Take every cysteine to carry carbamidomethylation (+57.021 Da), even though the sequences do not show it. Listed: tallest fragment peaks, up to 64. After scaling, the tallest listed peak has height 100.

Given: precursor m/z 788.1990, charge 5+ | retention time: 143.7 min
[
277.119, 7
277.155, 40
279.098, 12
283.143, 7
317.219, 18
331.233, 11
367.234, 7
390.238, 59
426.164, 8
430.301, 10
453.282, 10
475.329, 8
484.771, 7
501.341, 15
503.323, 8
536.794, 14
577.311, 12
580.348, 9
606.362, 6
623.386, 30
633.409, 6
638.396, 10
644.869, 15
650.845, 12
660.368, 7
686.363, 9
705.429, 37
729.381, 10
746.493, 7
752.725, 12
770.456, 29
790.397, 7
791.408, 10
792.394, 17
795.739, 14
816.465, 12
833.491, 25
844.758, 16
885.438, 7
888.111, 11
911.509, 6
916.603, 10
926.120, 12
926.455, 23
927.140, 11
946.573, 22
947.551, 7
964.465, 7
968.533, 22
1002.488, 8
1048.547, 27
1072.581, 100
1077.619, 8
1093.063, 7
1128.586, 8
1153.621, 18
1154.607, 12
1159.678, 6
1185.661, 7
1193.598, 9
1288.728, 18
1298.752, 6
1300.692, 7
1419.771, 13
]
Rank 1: KQPVGLFYDLDEFEANVDRVTEAFGQGCLHAIAVK (0.99)
Protein's organism: Nematostella vectensis
Fragment annotation:
m/z 317.219: y3
m/z 430.301: y4
m/z 501.341: y5
m/z 638.396: y6
m/z 911.509: y8
m/z 968.533: y9
m/z 484.771: y9^2+
m/z 1153.621: y11
m/z 577.311: y11^2+
m/z 1300.692: y12
m/z 650.845: y12^2+
m/z 686.363: y13^2+
m/z 1093.063: y20^2+
m/z 1128.586: y21^2+
m/z 752.725: y21^3+
m/z 795.739: y22^3+
m/z 844.758: y23^3+
m/z 926.120: y25^3+
m/z 453.282: b4
m/z 623.386: b6
m/z 770.456: b7
m/z 1048.547: b9
m/z 792.394: y15-H2O^2+
m/z 606.362: b6-NH3
m/z 367.234: internal PVGL
m/z 426.164: internal FYD
m/z 926.455: y25^3+ M+1
Further peaks fit a co-eluting peptide: VIGLHILGLGADEMLQGFAVAIK (3+), giving y3 331.233, b6 633.409, y7 705.429, b7 746.493, y8 833.491, b9 916.603, y9 946.573, y10 1077.619, b12 1159.678, b13 1288.728, b14 1419.771

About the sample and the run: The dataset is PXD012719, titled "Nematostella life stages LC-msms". This sample is of Nematostella vectensis origin. Cleavage enzyme: trypsin. Instrument and fragmentation method: Q Exactive, HCD.